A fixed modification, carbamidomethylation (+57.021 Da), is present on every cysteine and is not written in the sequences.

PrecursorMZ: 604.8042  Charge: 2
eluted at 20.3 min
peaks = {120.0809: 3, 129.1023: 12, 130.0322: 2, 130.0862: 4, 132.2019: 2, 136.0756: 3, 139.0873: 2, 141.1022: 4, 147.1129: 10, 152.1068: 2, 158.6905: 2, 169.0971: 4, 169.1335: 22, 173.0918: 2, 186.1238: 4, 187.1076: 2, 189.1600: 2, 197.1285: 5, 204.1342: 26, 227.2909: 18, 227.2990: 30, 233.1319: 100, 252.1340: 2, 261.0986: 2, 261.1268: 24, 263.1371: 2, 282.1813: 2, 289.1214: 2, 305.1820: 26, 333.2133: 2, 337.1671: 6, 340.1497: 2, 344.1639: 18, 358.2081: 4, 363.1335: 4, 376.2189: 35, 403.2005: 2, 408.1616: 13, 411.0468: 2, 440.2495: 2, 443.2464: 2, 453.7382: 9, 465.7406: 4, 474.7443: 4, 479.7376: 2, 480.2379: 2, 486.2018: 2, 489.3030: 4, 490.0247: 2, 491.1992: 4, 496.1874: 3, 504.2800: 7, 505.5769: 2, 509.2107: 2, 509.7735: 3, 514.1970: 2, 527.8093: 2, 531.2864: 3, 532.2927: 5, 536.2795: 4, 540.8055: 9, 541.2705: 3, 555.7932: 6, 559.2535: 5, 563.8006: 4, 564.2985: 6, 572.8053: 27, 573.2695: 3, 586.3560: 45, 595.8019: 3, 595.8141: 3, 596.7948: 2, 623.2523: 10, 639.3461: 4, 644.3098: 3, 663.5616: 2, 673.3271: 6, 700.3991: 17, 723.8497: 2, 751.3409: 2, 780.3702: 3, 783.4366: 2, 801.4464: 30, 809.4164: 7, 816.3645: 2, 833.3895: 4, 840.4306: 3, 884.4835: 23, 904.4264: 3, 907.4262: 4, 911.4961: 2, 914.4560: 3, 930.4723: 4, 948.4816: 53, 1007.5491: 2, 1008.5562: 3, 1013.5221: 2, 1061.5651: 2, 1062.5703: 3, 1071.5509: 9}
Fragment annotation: 129.10 is y1-H2O+, 130.09 is y1-NH3+, 147.11 is y1+, 173.09 is int(AT), 186.12 is y2-H2O+, 187.11 is y2-NH3+, 197.13 is b2-CH4SO+, 204.13 is y2+, 233.13 is a2+, 261.13 is b2+, 282.18 is int(PIA), 305.18 is y3+, 344.16 is b3-CH4SO+, 358.21 is y4-H2O+, 363.13 is int(M(+15.99)TN), 376.22 is y4+, 408.16 is b3+, 440.25 is int(PIATG), 465.74 is y9-H2O++, 474.74 is y9++, 489.30 is y5+, 491.20 is b4-H2O+, 509.21 is b4+, 531.29 is y10++, 559.25 is b5-CH4SO+, 572.81 is parent-CH4SO++, 586.36 is y6+, 595.80 is parent-H2O++, 623.25 is b5+, 700.40 is y7+, 783.44 is y8-H2O+, 801.45 is y8+, 816.36 is b7-NH3+, 833.39 is b7+, 840.43 is b8-CH4SO+, 884.48 is y9-CH4SO+, 904.43 is b8+, 930.47 is y9-H2O+, 948.48 is y9+, 1061.57 is y10+, 1062.57 is y10+ iso1
Proposed peptides:
  M(+15.99)IM(+15.99)TNPIATGK, probability 99%
Chemical formula: C50H89N13O17S2
Precursor error: -0.2 ppm
Matched intensity: 69%
Cleavages seen: 10 of 10
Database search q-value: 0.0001
Protein: LIM and cysteine-rich domains protein 1 (LMCD1, Q9NZU5)
Location: 99-109
Order taken from the database: none

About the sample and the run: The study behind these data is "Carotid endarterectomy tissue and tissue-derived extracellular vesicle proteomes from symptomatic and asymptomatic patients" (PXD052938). Sample origin: Homo sapiens. Proteins were subjected to digestion with trypsin. The spectra come from Orbitrap Exploris 480, and fragmentation was by HCD.